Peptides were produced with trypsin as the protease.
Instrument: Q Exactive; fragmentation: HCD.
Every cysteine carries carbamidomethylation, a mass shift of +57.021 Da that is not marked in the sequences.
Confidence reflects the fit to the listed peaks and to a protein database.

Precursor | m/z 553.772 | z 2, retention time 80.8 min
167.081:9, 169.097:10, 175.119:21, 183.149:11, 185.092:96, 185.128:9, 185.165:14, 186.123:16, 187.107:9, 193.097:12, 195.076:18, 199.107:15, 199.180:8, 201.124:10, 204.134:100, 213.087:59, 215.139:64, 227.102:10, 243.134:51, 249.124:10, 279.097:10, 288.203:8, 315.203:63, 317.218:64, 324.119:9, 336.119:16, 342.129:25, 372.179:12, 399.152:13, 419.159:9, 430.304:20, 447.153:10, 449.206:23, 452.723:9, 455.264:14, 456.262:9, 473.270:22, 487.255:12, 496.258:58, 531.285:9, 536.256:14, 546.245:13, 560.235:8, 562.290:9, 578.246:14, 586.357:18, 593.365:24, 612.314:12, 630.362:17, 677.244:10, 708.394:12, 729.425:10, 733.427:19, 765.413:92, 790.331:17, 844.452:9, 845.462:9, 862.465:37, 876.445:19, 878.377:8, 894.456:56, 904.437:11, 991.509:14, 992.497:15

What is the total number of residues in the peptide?
Residue count: 10.

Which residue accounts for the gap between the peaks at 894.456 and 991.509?
It works out to 97.053, which fits proline (P) (residue mass 97.053).

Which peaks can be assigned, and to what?
204.13 y2 +GK, 317.22 y3 +I, 430.30 y4 +L, 593.37 y5 +Y, 708.39 y6 +D, 765.41 y7 +G, 894.46 y8 +E, 991.51 y9 +P, 496.26 y9++, 213.09 b2 +DP, 342.13 b3 +E, 399.15 b4 +G, 677.24 b6 +DY, 790.33 b7 +L, 186.12 y2-H2O, 187.11 y2-NH3, 876.45 y8-H2O, 487.26 y9-H2O++, 195.08 b2-H2O, 324.12 b3-H2O, 185.09 a2, 199.11 PE-CO internal, 227.10 PE internal, 279.10 DY internal, 336.12 GDY internal, 449.21 GDYL internal

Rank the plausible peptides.
DPEGDYLIGK, 99%

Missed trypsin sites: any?
There are none.

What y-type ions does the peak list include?
y2, y3, y4, y5, y6, y7, y8 and y9.